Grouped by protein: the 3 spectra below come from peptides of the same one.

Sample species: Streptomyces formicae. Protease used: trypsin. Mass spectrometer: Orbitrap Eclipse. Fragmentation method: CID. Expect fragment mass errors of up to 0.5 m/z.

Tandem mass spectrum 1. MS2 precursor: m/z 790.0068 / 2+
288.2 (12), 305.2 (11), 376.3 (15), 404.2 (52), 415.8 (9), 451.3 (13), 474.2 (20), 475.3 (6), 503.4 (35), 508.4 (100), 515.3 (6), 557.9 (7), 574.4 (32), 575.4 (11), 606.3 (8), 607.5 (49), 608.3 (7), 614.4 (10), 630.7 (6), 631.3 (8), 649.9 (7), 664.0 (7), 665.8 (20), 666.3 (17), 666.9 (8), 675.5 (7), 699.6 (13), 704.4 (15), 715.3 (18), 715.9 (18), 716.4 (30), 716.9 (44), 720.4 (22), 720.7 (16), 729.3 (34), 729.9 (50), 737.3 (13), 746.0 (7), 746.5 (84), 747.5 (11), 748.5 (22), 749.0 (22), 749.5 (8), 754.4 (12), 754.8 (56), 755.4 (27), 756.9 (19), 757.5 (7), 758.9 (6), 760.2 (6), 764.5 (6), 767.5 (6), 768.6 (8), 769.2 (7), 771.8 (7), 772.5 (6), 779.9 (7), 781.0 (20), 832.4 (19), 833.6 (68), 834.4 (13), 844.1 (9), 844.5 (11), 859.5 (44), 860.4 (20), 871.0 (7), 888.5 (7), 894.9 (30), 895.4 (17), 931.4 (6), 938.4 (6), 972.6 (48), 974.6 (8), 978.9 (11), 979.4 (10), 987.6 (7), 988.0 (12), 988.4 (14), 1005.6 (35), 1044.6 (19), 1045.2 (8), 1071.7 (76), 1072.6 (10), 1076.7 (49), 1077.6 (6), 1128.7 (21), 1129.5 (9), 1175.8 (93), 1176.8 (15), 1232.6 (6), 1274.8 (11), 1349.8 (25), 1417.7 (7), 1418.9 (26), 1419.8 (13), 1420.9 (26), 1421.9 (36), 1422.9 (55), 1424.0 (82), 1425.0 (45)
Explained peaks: 451.3 -> y1 +K(+304.21), 508.4 -> y2 +G, 607.5 -> y3 +V, 720.4 -> y4 +L, 833.6 -> y5 +I, 1005.6 -> y7 +GD, 1076.7 -> y8 +A, 1175.8 -> y9 +V, 404.2 -> b1 +(+304.21)-V, 503.4 -> b2 +V, 574.4 -> b3 +A, 631.3 -> b4 +G, 746.5 -> b5 +D, 859.5 -> b6 +I, 972.6 -> b7 +L, 1071.7 -> b8 +V, 1128.7 -> b9 +G, 987.6 -> y7-H2O, 376.3 -> a1, 781.0 -> precursor-H2O^2, 575.4 -> b3 13C, 747.5 -> b5 13C, 834.4 -> y5 13C, 860.4 -> b6 13C, 1072.6 -> b8 13C, 1077.6 -> y8 13C, 1176.8 -> y9 13C
Suggested sequence: (+304.21)-VVAGDILVGK(+304.21) - high

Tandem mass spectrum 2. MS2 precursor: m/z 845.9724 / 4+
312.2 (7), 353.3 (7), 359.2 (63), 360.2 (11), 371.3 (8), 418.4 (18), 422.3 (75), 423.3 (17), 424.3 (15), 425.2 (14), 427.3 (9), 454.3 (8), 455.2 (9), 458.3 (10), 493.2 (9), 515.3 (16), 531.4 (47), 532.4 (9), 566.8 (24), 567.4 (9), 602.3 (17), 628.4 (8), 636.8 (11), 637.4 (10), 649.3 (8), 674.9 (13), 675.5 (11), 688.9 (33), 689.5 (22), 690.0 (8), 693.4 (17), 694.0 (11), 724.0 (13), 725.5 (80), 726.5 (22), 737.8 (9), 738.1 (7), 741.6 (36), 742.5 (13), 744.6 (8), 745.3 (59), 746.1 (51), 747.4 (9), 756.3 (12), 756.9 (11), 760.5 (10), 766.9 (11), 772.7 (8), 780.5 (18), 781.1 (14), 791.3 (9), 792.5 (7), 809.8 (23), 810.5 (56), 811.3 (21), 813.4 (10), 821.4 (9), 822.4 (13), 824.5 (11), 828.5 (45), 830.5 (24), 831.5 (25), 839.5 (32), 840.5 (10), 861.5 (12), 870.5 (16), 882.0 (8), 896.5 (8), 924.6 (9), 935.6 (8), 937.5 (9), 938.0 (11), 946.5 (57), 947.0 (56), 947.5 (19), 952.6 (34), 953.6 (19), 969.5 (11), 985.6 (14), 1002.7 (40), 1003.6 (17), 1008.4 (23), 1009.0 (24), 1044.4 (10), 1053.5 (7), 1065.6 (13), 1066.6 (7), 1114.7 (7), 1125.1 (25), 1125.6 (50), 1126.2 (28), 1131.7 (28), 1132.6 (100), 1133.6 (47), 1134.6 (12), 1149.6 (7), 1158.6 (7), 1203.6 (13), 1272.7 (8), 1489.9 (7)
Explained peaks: 359.2 -> y3 +PSR, 458.3 -> y4 +V, 515.3 -> y5 +G, 628.4 -> y6 +L, 725.5 -> y7 +P, 839.5 -> y8 +N, 952.6 -> y9 +L, 1065.6 -> y10 +I, 745.3 -> y14^2, 824.5 -> y16^2 +GT, 882.0 -> y17^2 +D, 1125.6 -> y21^2, 418.4 -> b1 +(+304.21)-I, 531.4 -> b2 +L, 741.6 -> b4 +PI, 371.3 -> b4^2, 870.5 -> b5 +E, 985.6 -> b6 +D, 1132.6 -> b7 +M(+15.99), 688.9 -> b9^2 +PF, 1158.6 -> b18^2, 935.6 -> y9-NH3, 1114.7 -> b7-H2O, 1149.6 -> b18-H2O^2, 937.5 -> b14-H2O^2 or y18-H2O^2, 946.5 -> b14^2 or y18^2, 360.2 -> y3 13C, 532.4 -> b2 13C, 726.5 -> y7 13C, 742.5 -> b4 13C, 840.5 -> y8 13C, 953.6 -> y9 13C, 1066.6 -> y10 13C, 1133.6 -> b7 13C
Suggested sequence: (+304.21)-ILPIEDM(+15.99)PFLEDGTPVDIILNPLGVPSR - fairly high

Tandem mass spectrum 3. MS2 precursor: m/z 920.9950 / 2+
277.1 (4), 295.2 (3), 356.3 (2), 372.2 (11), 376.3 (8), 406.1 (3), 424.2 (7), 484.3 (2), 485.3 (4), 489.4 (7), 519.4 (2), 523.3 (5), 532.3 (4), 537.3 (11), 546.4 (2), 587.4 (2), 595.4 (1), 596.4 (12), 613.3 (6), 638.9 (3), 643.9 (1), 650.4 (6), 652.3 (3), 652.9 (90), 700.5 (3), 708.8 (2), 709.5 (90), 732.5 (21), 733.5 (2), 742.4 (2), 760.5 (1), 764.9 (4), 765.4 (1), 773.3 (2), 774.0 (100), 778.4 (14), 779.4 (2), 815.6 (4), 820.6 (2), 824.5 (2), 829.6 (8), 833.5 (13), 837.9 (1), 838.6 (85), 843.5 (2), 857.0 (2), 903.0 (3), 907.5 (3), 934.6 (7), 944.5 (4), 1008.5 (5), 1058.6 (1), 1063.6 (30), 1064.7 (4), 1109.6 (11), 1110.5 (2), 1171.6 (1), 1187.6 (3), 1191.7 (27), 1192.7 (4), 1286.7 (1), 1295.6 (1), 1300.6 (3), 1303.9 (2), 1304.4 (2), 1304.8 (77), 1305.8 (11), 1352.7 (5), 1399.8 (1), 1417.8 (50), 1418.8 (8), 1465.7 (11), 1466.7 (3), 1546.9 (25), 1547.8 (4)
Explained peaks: 295.2 -> y2 +EF, 424.2 -> y3 +E, 537.3 -> y4 +L, 650.4 -> y5 +I, 778.4 -> y6 +Q, 907.5 -> y7 +E, 1008.5 -> y8 +T, 1109.6 -> y9 +T, 1352.7 -> y11 +GW, 1465.7 -> y12 +L, 376.3 -> b1 +(+304.21)-A, 489.4 -> b2 +L, 546.4 -> b3 +G, 732.5 -> b4 +W, 833.5 -> b5 +T, 934.6 -> b6 +T, 1063.6 -> b7 +E, 1191.7 -> b8 +Q, 1304.8 -> b9 +I, 1417.8 -> b10 +L, 1546.9 -> b11 +E, 277.1 -> y2-H2O, 406.1 -> y3-H2O, 815.6 -> b5-H2O, 1286.7 -> b9-H2O, 1399.8 -> b10-H2O, 733.5 -> b4 13C, 779.4 -> y6 13C, 1064.7 -> b7 13C, 1110.5 -> y9 13C, 1192.7 -> b8 13C, 1305.8 -> b9 13C, 1418.8 -> b10 13C, 1466.7 -> y12 13C, 1547.8 -> b11 13C
Suggested sequence: (+304.21)-ALGWTTEQILEEF - fairly high

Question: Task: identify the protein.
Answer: DNA-directed RNA polymerase subunit beta (rpoB, A0A291QE99).

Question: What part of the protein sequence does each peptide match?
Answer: ALGWTTEQILEEF (228-240), VVAGDILVGK (782-791), ILPIEDMPFLEDGTPVDIILNPLGVPSR (884-911).

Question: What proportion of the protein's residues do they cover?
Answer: Out of 1161 residues, 51; that is 4%.